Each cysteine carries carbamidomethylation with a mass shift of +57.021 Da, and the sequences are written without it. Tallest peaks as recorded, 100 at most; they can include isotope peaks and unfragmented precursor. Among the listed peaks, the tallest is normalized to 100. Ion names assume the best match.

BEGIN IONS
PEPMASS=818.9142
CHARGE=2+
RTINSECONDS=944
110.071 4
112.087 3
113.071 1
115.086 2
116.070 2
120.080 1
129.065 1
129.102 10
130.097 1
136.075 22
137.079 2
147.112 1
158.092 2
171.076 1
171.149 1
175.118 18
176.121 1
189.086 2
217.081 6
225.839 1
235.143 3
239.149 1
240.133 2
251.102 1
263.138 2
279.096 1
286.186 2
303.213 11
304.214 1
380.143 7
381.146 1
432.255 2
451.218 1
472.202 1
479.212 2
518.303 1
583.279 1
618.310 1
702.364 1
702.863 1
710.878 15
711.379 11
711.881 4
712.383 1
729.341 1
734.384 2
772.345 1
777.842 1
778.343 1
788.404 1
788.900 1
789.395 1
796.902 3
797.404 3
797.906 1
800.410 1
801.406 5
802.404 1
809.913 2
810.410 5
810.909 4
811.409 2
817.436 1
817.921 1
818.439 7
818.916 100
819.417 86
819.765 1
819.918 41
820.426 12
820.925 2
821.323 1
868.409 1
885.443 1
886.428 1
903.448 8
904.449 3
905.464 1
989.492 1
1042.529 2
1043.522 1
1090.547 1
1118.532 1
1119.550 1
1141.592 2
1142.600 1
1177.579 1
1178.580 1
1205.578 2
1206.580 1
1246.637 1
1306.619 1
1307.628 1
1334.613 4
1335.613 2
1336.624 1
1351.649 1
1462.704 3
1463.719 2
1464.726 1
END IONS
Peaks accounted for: 175.118 y(1) +R, 303.213 y(2) +K, 432.255 y(3) +E, 903.448 y(8), 710.878 y(12)^2, 217.081 b(2) +TD, 380.143 b(3) +Y, 479.212 b(4) +V, 734.384 b(6) +VR, 1205.578 b(11), 1334.613 b(12) +E, 1462.704 b(13) +K, 158.092 y(1)-NH3, 286.186 y(2)-NH3, 885.443 y(8)-H2O, 886.428 y(8)-NH3, 1042.529 y(9)-NH3, 1141.592 y(10)-NH3, 702.364 y(12)-NH3^2, 451.218 b(8)-NH3^2, 189.086 a(2), 1177.579 a(11), 1306.619 a(12), 809.913 parent-H2O^2, 818.916 parent^2, 235.143 int YV-CO, 251.102 int DY-CO, 263.138 int YV, 279.096 int DY, 472.202 int PSTGE, 518.303 int YVVR, 112.087 immonium R-NH3, 136.075 immonium Y, 137.079 immonium Y isotope, 176.121 y(1) isotope, 304.214 y(2) isotope, 381.146 b(3) isotope, 702.863 y(12)-NH3^2 isotope, 711.379 y(12)^2 isotope, 711.881 y(12)^2 2nd isotope, 712.383 y(12)^2 3rd isotope, 819.417 parent^2 isotope, 819.918 parent^2 2nd isotope, 820.426 parent^2 3rd isotope, 904.449 y(8) isotope, 1142.600 y(10)-NH3 isotope, 1178.580 a(11) isotope, 1206.580 b(11) isotope, 1307.628 a(12) isotope, 1335.613 b(12) isotope, 1336.624 b(12) 2nd isotope, 1463.719 b(13) isotope, 1464.726 b(13) 2nd isotope
Proposed sequence: TDYVVRPSTGEEKR (very high)
Theoretical neutral mass: 1635.8216 Da
Precursor mass error: -4.8 ppm
Matched intensity: 83%
Organism: Homo sapiens

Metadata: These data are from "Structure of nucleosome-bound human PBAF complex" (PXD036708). Sample source (organism): Homo sapiens. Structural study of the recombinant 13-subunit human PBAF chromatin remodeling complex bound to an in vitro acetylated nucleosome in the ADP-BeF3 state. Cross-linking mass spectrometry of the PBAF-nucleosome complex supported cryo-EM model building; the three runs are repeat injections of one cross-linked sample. Sample conditions: strain: Expi293F; material: purified recombinant PBAF complex bound to acetylated nucleosome; treatment: DSS cross-linking with ADP-BeF3. The digesting enzyme was trypsin. Fragment spectra were generated by HCD and measured on Q Exactive.